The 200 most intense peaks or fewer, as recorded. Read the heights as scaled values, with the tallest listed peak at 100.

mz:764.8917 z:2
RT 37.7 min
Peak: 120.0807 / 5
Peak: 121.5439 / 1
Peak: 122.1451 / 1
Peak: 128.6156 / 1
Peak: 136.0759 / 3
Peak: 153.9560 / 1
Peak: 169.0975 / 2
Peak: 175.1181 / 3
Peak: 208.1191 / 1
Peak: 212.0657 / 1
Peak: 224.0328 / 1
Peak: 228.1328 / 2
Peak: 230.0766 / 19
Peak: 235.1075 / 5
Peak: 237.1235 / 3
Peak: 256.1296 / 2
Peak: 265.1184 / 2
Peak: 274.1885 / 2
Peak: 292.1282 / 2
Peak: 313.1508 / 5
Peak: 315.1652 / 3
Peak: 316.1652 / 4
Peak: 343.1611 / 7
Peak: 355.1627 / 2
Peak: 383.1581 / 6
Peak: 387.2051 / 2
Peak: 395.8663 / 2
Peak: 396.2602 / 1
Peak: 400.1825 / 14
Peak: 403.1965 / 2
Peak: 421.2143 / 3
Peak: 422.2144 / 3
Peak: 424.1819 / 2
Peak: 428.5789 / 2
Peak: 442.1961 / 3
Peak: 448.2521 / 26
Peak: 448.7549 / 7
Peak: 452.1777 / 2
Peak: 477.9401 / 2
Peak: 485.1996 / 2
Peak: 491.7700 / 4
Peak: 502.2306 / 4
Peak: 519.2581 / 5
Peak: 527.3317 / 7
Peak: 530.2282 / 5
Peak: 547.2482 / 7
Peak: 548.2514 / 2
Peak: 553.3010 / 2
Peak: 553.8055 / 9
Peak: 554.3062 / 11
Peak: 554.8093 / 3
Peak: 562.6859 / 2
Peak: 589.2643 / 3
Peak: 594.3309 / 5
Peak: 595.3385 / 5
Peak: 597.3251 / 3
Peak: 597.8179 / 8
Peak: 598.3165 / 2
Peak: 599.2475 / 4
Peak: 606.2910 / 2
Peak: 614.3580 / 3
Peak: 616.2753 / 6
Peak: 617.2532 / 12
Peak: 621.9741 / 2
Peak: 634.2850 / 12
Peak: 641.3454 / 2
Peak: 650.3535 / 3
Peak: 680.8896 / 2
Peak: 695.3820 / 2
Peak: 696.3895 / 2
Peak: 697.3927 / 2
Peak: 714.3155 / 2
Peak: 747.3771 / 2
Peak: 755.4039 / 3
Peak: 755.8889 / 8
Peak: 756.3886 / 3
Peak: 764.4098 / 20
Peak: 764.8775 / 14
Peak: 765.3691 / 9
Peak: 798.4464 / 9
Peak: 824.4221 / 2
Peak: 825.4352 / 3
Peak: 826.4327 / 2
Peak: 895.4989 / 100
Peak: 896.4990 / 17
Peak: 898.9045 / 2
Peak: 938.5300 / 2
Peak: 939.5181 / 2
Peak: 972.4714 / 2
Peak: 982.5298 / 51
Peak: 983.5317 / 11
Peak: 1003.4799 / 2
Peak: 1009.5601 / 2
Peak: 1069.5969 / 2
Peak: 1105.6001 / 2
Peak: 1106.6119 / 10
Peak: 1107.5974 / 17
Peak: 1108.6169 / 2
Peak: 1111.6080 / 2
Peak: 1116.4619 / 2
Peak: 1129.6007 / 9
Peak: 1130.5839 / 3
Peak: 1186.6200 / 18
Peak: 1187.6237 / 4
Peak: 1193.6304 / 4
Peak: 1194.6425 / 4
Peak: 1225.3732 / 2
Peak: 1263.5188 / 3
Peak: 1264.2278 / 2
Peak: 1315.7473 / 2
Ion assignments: 175.1181 -> y1 +R | 274.1885 -> y2 +V | 527.3317 -> y5 +PGV | 614.3580 -> y6 +S | 798.4464 -> y8 +PS | 895.4989 -> y9 +P | 448.2521 -> y9^2 | 982.5298 -> y10 +S | 491.7700 -> y10^2 | 1129.6007 -> y11 +F | 1186.6200 -> y12 +G | 650.3535 -> y13^2 +L | 230.0766 -> b2 +DN | 343.1611 -> b3 +L | 400.1825 -> b4 +G | 547.2482 -> b5 +F | 634.2850 -> b6 +S | 641.3454 -> y13-18^2 | 212.0657 -> b2-18 | 383.1581 -> b4-17 | 530.2282 -> b5-17 | 616.2753 -> b6-18 | 617.2532 -> b6-17 | 714.3155 -> b7-17 | 315.1652 -> a3 | 519.2581 -> a5 | 606.2910 -> a6 | 755.8889 -> prec-18^2 | 228.1328 -> int NL | 235.1075 -> int FS | 292.1282 -> int GFS | 120.0807 -> immonium F | 448.7549 -> y9^2 isotope | 548.2514 -> b5 isotope | 756.3886 -> prec-18^2 isotope | 896.4990 -> y9 isotope | 983.5317 -> y10 isotope | 1187.6237 -> y12 isotope
Interpretation: DNLGFSPPSSPGVVR
Probability correct: 0.99
Not ruled out: none
Modified residues: none | Molecular formula: C67H105N19O22

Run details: Recorded for this sample: run type: standard. The method of fragmentation was HCD. Source: synthetic peptides.